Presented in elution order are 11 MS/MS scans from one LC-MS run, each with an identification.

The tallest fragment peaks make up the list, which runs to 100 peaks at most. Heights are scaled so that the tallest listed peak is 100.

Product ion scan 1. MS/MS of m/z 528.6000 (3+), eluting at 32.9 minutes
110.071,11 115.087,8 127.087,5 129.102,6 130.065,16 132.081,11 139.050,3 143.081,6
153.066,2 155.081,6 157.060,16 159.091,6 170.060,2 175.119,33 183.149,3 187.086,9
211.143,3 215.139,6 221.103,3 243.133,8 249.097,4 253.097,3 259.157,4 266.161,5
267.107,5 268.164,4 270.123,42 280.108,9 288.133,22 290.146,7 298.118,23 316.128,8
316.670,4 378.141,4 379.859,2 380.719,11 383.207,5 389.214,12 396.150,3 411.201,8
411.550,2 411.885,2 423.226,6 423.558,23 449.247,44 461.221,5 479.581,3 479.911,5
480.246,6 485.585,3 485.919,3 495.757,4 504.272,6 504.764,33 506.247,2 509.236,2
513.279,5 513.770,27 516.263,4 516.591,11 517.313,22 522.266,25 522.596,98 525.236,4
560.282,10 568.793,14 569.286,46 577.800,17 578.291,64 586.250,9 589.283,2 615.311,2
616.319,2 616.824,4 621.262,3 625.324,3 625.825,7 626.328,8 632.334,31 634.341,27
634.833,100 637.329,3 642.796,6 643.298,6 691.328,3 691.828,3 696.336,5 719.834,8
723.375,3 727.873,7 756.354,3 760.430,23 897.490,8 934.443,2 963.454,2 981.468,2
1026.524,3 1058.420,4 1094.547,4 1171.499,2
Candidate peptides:
- EWLEQ(+0.98)HKDKVDR (prob. 99%)
Modifications: deamidation on Q5; Mass error: +2.6 ppm
Interpreted peaks: imm(H) (110.071), imm(W) (159.091), y1 (175.119), int. LE-CO (215.139), int. LE (243.133), y4(2+) (259.157), int. HK (266.161), int. Q(+0.98)H (267.107), a2 (288.133), y2 (290.146), b2-H2O (298.118), b2 (316.128), y5(2+) (316.670), int. EQ(+0.98)H-H2O (378.141), y6(2+) (380.719), y3 (389.214), int. EQ(+0.98)H (396.150), b3-H2O (411.201), y10(3+) (423.558), y7(2+) (449.247), y11(3+) (485.585), y11(3+)+i (485.919), y8-H2O(2+) (504.764), int. LEQ(+0.98)H (509.236), y8(2+) (513.770), y4 (517.313), precursor-H2O(3+) (522.596), b8-H2O(2+) (525.236), y9-H2O(2+) (569.286), y9(2+) (578.291), b9-H2O(2+) (589.283), y5-NH3 (615.311), y10-H2O(2+) (625.825), y10-H2O(2+)+i (626.328), y5 (632.334), y10(2+) (634.833), b11-H2O(2+) (696.336), y11(2+) (727.873), y6 (760.430), y7 (897.490), b7-H2O (934.443), y8 (1026.524)

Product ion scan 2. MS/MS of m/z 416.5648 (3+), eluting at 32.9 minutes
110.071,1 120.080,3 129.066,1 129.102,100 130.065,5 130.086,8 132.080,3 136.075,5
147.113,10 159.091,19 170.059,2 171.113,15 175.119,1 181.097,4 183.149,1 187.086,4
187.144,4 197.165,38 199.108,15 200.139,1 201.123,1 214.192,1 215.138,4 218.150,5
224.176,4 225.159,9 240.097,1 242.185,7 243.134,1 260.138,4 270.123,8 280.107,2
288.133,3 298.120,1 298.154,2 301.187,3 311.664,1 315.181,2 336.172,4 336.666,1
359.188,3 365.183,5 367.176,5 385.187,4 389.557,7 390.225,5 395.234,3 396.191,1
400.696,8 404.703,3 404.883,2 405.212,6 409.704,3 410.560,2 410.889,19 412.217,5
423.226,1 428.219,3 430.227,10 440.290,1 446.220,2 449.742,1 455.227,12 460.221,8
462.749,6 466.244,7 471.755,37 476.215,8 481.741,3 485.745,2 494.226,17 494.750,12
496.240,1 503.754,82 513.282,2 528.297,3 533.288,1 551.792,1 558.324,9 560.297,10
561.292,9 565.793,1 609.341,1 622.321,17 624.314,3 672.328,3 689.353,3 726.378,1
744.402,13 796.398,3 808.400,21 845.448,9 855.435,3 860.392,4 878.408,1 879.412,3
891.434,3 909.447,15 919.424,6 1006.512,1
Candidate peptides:
- KIPTWKEM(+15.99)AK (prob. 99%)
Modifications: oxidation on M8; Mass error: -1.4 ppm
Interpreted peaks: y1-H2O (129.102), y1-NH3 (130.086), y1 (147.113), imm(W) (159.091), int. PT-CO (171.113), int. PT-H2O (181.097), int. PT (199.108), y2-H2O (200.139), y2-NH3 (201.123), a2 (214.192), y2 (218.150), b2-H2O (224.176), b2-NH3 (225.159), b2 (242.185), int. TW-CO (260.138), int. TW-H2O (270.123), int. TW (288.133), y3-CH4SO (301.187), y5(2+) (311.664), int. WK (315.181), y8(3+) (336.172), y3 (365.183), int. PTW-H2O (367.176), int. PTW (385.187), precursor-CH4SO(3+) (395.234), y6-NH3(2+) (396.191), y6(2+) (404.703), precursor-H2O(3+) (410.560), precursor-NH3(3+) (410.889), y7-CH4SO(2+) (423.226), y4-CH4SO (430.227), b4 (440.290), y7-H2O(2+) (446.220), y7(2+) (455.227), y8-CH4SO(2+) (471.755), y4-H2O (476.215), y4 (494.226), y8-H2O(2+) (494.750), y8(2+) (503.754), int. PTWK (513.282), y9-CH4SO(2+) (528.297), y5-CH4SO (558.324), y9(2+) (560.297), b5-NH3 (609.341), y5 (622.321), y6-CH4SO (744.402), y6 (808.400), y7-CH4SO (845.448), y7-H2O (891.434), y7 (909.447), y8 (1006.512)

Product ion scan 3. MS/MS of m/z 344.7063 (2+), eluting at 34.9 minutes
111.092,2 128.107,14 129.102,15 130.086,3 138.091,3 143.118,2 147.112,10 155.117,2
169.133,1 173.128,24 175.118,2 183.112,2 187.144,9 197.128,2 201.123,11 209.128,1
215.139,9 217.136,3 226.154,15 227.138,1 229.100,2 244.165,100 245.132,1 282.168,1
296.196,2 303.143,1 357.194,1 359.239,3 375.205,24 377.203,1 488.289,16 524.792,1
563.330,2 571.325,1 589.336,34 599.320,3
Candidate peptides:
- VTIMPK (prob. 99%)
Modifications: none; Mass error: -1.3 ppm
Interpreted peaks: y1-H2O (129.102), y1-NH3 (130.086), y1 (147.112), a2 (173.128), b2-H2O (183.112), int. TI-CO (187.144), int. TI-H2O (197.128), b2 (201.123), int. TI (215.139), int. IM-CO (217.136), y2-H2O (226.154), y2-NH3 (227.138), int. MP (229.100), y2 (244.165), int. IM (245.132), b3-H2O (296.196), y3-H2O (357.194), y3 (375.205), y4 (488.289), y5-H2O (571.325), y5 (589.336)

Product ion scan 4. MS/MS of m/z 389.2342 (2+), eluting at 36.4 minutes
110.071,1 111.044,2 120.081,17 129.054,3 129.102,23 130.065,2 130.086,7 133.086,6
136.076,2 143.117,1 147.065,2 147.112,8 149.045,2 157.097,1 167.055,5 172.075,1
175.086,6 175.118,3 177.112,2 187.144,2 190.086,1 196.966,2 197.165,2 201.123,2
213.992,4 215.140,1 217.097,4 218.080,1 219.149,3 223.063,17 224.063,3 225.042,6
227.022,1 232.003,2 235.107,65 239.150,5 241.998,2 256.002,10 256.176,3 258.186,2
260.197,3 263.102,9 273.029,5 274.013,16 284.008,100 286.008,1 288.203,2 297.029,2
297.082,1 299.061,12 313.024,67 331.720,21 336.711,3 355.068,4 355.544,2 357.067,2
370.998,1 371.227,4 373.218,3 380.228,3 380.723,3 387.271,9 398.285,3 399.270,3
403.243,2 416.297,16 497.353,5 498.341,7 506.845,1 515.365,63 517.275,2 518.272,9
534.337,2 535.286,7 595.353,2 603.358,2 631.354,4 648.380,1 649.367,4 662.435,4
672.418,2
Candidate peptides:
- DFVRLK (prob. 98%)
Modifications: none; Mass error: -0.8 ppm
Interpreted peaks: imm(F) (120.081), y1-H2O (129.102), y1-NH3 (130.086), y1 (147.112), a2 (235.107), y4(2+) (258.186), y2 (260.197), b2 (263.102), y5(2+) (331.720), precursor-H2O(2+) (380.228), precursor-NH3(2+) (380.723), y3-H2O (398.285), y3-NH3 (399.270), int. FVR (403.243), y3 (416.297), y4-H2O (497.353), y4-NH3 (498.341), y4 (515.365), b4 (518.272), a5 (603.358), b5 (631.354), y5 (662.435)

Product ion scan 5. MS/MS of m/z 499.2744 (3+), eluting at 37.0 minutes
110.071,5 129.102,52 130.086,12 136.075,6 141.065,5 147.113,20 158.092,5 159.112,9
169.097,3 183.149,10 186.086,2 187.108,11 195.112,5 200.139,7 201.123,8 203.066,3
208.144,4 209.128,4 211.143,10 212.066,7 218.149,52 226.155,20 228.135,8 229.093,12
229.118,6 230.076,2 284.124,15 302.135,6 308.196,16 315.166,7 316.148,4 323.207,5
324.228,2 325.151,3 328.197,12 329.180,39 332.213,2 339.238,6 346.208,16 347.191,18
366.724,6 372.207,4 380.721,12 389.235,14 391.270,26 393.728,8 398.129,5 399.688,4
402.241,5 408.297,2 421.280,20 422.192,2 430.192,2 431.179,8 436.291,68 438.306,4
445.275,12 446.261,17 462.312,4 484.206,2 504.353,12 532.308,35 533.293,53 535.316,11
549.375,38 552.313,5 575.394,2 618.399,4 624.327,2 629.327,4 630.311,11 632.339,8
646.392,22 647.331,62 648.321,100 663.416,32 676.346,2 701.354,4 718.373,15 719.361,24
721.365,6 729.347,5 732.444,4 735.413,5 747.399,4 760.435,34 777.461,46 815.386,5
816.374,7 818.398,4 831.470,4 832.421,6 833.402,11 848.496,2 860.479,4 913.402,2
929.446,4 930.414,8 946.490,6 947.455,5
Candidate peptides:
- KPPLLNNADSVQ(+0.98)AK (prob. 98%)
Modifications: deamidation on Q12; Mass error: -1.9 ppm
Interpreted peaks: y1-H2O (129.102), y1-NH3 (130.086), y1 (147.113), int. NA-CO (158.092), int. SV-CO (159.112), int. SV-H2O (169.097), int. PL-CO (183.149), int. NA (186.086), int. SV (187.108), int. PP (195.112), y2-H2O (200.139), y2-NH3 (201.123), int. DS (203.066), b2-H2O (208.144), b2-NH3 (209.128), int. PL (211.143), y2 (218.149), b2 (226.155), int. LN (228.135), int. NN (229.093), int. VQ(+0.98) (229.118), int. DSV-H2O (284.124), int. DSV (302.135), int. PPL (308.196), y6-NH3(2+) (316.148), b3 (323.207), int. PLL (324.228), y3-H2O (329.180), b6(2+) (332.213), y3 (347.191), b7-NH3(2+) (380.721), b7(2+) (389.235), a4 (408.297), int. PPLL (421.280), int. DSVQ(+0.98) (431.179), b4 (436.291), y4 (446.261), y5 (533.293), b5 (549.375), int. PLLNN (552.313), y6-H2O (630.311), b6-NH3 (646.392), y6 (648.321), b6 (663.416), y7 (719.361), b7-NH3 (760.435), b7 (777.461), y8-H2O (815.386), y8-NH3 (816.374), b8-NH3 (831.470), y8 (833.402), b8 (848.496), y9-NH3 (930.414), b9-NH3 (946.490)

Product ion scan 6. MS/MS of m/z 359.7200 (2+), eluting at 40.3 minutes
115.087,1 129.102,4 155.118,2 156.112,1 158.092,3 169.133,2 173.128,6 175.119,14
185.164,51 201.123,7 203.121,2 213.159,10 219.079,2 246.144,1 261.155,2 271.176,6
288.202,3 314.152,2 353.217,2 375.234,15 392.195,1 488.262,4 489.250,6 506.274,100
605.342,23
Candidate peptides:
- LVMSIR (prob. 90%)
Modifications: none; Mass error: +6.6 ppm
Interpreted peaks: y1-NH3 (158.092), int. SI-CO (173.128), y1 (175.119), a2 (185.164), int. SI (201.123), b2 (213.159), int. MS (219.079), y2-NH3 (271.176), y2 (288.202), y3 (375.234), y4-H2O (488.262), y4-NH3 (489.250), y4 (506.274), y5 (605.342)

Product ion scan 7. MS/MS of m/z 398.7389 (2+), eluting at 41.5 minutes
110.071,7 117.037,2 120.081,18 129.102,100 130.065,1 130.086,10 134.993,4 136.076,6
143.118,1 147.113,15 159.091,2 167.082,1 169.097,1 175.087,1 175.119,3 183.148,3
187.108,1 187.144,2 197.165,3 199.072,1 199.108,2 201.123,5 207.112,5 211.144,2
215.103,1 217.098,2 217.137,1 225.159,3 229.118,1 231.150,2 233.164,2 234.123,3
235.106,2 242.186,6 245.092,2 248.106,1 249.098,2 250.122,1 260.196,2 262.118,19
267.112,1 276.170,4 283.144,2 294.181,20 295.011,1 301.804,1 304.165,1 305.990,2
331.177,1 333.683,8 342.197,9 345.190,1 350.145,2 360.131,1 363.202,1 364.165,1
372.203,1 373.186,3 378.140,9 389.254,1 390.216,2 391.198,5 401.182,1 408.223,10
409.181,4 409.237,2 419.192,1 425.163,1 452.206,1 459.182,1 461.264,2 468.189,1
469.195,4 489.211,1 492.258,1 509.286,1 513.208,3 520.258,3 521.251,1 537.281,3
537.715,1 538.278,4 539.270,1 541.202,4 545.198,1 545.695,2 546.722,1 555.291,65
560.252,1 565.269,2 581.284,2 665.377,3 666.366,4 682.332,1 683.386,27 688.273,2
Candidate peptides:
- LKFNFK (prob. 99%)
Modifications: none; Mass error: -1.3 ppm
Interpreted peaks: imm(F) (120.081), y1-H2O (129.102), y1-NH3 (130.086), y1 (147.113), b2-NH3 (225.159), int. FN-CO (234.123), b2 (242.186), int. FN (262.118), y2-H2O (276.170), y2 (294.181), y5-NH3(2+) (333.683), y5(2+) (342.197), b3 (389.254), y3-H2O (390.216), y3-NH3 (391.198), y3 (408.223), y4-H2O (537.281), y4 (555.291), y5-NH3 (666.366), y5 (683.386)

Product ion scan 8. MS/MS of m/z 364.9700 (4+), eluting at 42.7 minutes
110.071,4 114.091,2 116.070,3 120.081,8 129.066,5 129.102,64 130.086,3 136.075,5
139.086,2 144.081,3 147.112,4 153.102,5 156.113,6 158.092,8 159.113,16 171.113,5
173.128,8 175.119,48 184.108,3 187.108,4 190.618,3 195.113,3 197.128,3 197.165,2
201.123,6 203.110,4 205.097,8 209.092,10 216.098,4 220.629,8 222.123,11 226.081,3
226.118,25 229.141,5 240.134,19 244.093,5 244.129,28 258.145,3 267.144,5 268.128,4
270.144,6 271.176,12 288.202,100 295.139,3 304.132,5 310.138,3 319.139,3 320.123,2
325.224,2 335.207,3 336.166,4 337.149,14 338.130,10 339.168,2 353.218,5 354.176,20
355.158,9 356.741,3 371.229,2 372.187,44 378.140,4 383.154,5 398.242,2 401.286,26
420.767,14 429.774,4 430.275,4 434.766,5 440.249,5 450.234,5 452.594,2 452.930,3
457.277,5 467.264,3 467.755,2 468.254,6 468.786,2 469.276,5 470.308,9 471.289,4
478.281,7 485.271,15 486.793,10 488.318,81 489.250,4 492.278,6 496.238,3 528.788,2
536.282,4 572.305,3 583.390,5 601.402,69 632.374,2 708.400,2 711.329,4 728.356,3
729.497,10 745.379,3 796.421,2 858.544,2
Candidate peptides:
- DKQLNEKISLLR (prob. 90%)
Modifications: none; Mass error: +6.8 ppm
Interpreted peaks: y1-NH3 (158.092), int. IS-CO (173.128), y1 (175.119), int. IS (201.123), int. NE-CO (216.098), int. NE-H2O (226.081), b2-H2O (226.118), int. EK-H2O (240.134), int. NE (244.093), b2 (244.129), int. EK (258.145), y2-NH3 (271.176), y2 (288.202), int. EKI-H2O (353.218), b3-H2O (354.176), b3-NH3 (355.158), y6-NH3(2+) (356.741), int. EKI (371.229), b3 (372.187), y3 (401.286), y7-H2O(2+) (420.767), y7(2+) (429.774), y7(2+)+i (430.275), a4 (457.277), b4-H2O (467.264), y4-H2O (470.308), y4-NH3 (471.289), y8-NH3(2+) (478.281), b4 (485.271), y8(2+) (486.793), y4 (488.318), b9(2+) (528.788), y5-H2O (583.390), y5 (601.402), b6-NH3 (711.329), b6 (728.356), y6 (729.497), y7 (858.544)

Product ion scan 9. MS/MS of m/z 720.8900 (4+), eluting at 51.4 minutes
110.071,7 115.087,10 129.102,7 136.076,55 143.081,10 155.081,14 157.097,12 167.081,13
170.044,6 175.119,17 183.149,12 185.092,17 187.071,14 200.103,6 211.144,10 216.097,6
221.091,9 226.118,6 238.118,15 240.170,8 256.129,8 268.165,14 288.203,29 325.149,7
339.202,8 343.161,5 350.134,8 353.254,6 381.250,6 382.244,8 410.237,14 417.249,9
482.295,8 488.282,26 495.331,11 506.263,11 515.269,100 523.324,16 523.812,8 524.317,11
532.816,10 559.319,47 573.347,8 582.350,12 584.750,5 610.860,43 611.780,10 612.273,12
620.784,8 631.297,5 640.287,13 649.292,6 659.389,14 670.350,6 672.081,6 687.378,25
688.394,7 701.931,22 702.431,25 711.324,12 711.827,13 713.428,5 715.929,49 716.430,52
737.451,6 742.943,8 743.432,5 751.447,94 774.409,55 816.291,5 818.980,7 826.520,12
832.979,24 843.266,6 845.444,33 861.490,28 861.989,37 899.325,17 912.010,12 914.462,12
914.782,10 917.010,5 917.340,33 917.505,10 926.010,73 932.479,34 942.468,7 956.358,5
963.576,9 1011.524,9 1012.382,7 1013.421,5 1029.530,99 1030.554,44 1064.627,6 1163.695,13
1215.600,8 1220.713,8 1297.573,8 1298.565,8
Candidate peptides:
- (+42.01)-LPAKYVIHTVGPIAYGEPSASQAAELR (prob. 90%)
Modifications: acetylation on the N-terminus; Mass error: +4.4 ppm
Interpreted peaks: imm(H) (110.071), imm(Y) (136.076), y1 (175.119), int. PSA-H2O (238.118), int. PSA (256.129), int. GPI (268.165), y2 (288.203), int. GPIA (339.202), int. PSAS (343.161), int. YGE (350.134), y3 (417.249), y4 (488.282), y10-H2O(2+) (506.263), y10(2+) (515.269), y5 (559.319), y6-NH3 (670.350), y6 (687.378), b14-NH3(2+) (743.432), y7 (774.409), y8 (845.444), b16(2+) (861.989), y9-H2O (914.462), b17-H2O(2+) (917.505), y9 (932.479), y10-H2O (1011.524), y10 (1029.530), y12 (1215.600)

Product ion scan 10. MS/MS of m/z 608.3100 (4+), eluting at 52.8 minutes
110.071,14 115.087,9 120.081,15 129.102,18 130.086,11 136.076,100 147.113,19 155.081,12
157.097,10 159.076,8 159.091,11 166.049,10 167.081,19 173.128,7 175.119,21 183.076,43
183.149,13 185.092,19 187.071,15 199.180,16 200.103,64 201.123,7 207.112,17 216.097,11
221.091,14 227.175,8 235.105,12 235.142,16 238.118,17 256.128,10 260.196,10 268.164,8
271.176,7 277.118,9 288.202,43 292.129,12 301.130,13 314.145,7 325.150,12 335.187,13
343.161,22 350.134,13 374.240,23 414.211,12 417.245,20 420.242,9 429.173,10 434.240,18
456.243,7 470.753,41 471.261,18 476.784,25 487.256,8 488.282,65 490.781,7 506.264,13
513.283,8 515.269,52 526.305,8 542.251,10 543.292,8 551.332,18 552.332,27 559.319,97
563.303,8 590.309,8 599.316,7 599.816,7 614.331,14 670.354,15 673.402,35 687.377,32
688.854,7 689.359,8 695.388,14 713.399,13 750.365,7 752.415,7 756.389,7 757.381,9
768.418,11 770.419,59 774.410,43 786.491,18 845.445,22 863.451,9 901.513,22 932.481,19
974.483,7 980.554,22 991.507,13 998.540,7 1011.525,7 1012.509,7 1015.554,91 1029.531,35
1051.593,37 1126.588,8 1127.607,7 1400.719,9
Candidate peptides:
- YVIHTVGPIAYGEPSASQAAELR selected as M+1 (prob. 90%)
Modifications: none
Interpreted peaks: imm(H) (110.071), int. VG-CO (129.102), imm(Y) (136.076), int. GP (155.081), int. VG (157.097), int. SA (159.076), int. PS-H2O (167.081), int. TV-CO (173.128), y1 (175.119), int. PS (185.092), int. GE (187.071), int. QA (200.103), int. TV (201.123), int. SQ (216.097), int. YG (221.091), a2 (235.142), int. PSA-H2O (238.118), int. PSA (256.128), int. GPI (268.164), y2-NH3 (271.176), y2 (288.202), int. AYG (292.129), y6-H2O(2+) (335.187), int. PSAS (343.161), int. YGE (350.134), y3 (417.245), b8(2+) (434.240), y4-NH3 (471.261), y4 (488.282), b9(2+) (490.781), y10-H2O(2+) (506.264), b4 (513.283), y10(2+) (515.269), b10(2+) (526.305), y5 (559.319), b5 (614.331), y6-NH3 (670.354), y6 (687.377), b6-H2O (695.388), b6 (713.399), b7-H2O (752.415), y7-NH3 (757.381), b7 (770.419), y7 (774.410), y8 (845.445), y9 (932.481), b9 (980.554), y10-H2O (1011.525), y10-NH3 (1012.509), y10 (1029.531), b10 (1051.593), b13 (1400.719)

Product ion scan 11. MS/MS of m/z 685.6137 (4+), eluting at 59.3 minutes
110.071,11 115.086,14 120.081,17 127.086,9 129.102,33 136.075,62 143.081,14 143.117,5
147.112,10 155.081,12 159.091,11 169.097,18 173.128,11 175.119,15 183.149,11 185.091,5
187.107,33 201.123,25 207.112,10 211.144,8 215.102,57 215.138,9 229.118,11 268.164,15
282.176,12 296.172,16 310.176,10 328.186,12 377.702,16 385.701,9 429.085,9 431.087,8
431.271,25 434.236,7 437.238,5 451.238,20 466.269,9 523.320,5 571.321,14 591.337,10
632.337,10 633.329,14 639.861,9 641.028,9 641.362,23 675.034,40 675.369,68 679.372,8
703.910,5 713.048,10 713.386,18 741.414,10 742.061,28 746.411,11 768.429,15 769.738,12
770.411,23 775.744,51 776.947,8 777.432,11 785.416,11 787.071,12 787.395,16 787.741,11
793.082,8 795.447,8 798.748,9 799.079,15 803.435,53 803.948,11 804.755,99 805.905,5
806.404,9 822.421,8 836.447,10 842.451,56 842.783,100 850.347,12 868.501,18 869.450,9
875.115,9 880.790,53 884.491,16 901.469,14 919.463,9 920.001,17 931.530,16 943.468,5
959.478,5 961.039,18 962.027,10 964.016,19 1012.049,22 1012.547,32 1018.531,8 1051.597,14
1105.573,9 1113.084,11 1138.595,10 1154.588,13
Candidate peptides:
- VDLSTSTDWKEAKSFLKGLSDKQR (prob. 99%)
Modifications: none; Mass error: +0.7 ppm
Interpreted peaks: imm(F) (120.081), imm(W) (159.091), y1 (175.119), a2 (187.107), b2 (215.102), b3-H2O (310.176), b3 (328.186), y3 (431.271), int. AKSF (434.236), y8(2+) (466.269), y5 (633.329), y11(2+) (639.861), y16(3+) (641.028), y17(3+) (679.372), y12(2+) (703.910), y18(3+) (713.048), y18(3+)+i (713.386), y19(3+) (742.061), y6 (746.411), y20(3+) (775.744), y7 (803.435), y14(2+) (803.948), y21(3+) (804.755), y22(3+) (842.451), y22(3+)+i (842.783), y23(3+) (880.790), y8 (931.530), y16(2+) (961.039), y20-NH3(2+) (1154.588)

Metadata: The sample was sourced from Homo sapiens. Protein digestion was performed with trypsin. Fragmentation method: HCD.